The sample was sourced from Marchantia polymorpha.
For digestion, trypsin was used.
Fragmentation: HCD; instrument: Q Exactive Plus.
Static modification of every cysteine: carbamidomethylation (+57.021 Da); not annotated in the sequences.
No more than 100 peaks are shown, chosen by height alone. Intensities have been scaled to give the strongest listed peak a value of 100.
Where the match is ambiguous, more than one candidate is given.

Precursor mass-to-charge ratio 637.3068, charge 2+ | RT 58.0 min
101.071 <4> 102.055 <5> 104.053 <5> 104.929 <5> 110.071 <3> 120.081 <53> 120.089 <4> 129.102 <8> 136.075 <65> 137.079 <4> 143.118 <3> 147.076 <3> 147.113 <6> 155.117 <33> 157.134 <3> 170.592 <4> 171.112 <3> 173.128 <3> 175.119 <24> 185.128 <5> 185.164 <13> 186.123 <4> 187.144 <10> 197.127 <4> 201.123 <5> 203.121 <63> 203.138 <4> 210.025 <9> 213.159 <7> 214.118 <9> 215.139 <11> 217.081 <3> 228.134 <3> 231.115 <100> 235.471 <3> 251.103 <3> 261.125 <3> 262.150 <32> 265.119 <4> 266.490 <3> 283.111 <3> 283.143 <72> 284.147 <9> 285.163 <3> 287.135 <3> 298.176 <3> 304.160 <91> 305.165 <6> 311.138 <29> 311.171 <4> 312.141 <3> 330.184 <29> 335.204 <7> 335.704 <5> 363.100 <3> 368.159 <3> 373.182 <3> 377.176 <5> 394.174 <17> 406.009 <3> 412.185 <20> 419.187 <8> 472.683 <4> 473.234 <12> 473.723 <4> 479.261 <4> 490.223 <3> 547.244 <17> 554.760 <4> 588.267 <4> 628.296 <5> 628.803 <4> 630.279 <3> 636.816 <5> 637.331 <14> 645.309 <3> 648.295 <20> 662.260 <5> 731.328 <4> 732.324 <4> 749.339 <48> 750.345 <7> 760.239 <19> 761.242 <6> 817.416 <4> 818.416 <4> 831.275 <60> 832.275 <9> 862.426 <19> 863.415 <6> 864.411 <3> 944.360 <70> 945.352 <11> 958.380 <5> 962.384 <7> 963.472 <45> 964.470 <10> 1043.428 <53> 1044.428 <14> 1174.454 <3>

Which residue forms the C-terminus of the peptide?
R, that is, arginine.

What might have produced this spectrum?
{"FYTLTTGAN[Deamidated]ER": "99%"}

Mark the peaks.
y2 at 304.160, a2 at 283.143, imm(Y) at 136.075, imm(F) at 120.081, y7 at 749.339, y9 at 963.472, b2 at 311.138, y1 at 175.119, y6 at 648.295, b3 at 412.185, y8 at 862.426, y5 at 547.244, b3-H2O at 394.174, y9-H2O 2+ at 473.234, TL internal at 215.139, TL-CO internal at 187.144, y9 13C at 964.470, a2 13C at 284.147, y3 at 419.187, y7 13C at 750.345, y2 13C at 305.165, parent-H2O 2+ at 628.296, imm(E) at 102.055, TL-H2O internal at 197.127, y5-H2O 2+ at 265.119, imm(Y) 13C at 137.079, y7-H2O at 731.328, y10-H2O 2+ at 554.760, parent-H2O 2+ 13C at 628.803, y9-NH3 2+ at 473.723, y4 at 490.223, y6-H2O at 630.279, y2-NH3 at 287.135, b2 13C at 312.141

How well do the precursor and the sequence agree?
Compared with the calculated m/z (637.3066), the error amounts to +0.3 ppm.

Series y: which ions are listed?
y1, y2, y3, y4, y5, y6, y7, y8 and y9.